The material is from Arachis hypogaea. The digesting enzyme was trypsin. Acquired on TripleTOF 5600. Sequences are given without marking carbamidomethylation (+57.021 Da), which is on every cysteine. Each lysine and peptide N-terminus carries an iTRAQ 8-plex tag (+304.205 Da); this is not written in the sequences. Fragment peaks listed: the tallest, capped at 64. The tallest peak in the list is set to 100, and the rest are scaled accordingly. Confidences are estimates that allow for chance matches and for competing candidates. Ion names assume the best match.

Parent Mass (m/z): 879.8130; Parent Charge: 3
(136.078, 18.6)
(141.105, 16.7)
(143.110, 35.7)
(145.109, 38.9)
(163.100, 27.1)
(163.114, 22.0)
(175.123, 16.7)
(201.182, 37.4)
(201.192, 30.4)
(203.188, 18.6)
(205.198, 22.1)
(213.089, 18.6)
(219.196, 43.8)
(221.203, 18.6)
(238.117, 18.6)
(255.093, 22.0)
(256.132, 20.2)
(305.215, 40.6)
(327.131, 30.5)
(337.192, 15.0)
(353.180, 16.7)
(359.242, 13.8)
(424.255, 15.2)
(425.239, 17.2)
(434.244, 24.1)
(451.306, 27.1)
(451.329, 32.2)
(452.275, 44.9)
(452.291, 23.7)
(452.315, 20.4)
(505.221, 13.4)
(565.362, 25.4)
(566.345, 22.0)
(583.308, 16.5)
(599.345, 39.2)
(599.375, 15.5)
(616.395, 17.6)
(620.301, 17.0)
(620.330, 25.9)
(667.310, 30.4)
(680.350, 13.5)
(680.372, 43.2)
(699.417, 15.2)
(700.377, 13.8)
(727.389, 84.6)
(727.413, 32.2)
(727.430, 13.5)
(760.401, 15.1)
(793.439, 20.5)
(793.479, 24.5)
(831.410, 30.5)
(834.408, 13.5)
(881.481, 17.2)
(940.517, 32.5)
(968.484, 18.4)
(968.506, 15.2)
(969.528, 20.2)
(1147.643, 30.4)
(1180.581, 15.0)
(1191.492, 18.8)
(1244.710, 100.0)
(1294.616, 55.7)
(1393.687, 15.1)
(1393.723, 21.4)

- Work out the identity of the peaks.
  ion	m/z
int. PDN	327.131
int. PPGT	353.180
b1	452.275
y2	565.362
int. PGTVID	583.308
b2	599.345
int. PDNVPP	620.301
y3	680.372
a3	699.417
b3	727.413
y4	793.479
b5	881.481
a6	940.517
b6	968.506
y8	1147.643
b8	1180.581
y9	1244.710
b9	1294.616
b10	1393.723

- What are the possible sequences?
  FFQPGSPDNVPPGTVIDNK
Probability: 0.99

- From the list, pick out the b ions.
  b1, b2, b3, b5, b6, b8, b9 and b10.

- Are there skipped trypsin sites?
  No missed cleavages.

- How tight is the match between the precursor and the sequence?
  The m/z should be 879.8093 in theory, so the error is +4.2 ppm.

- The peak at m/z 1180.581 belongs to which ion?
  The ion at m/z 1180.581 is b8, corresponding to the first 8 residues (FFQPGSPD), charge 1+.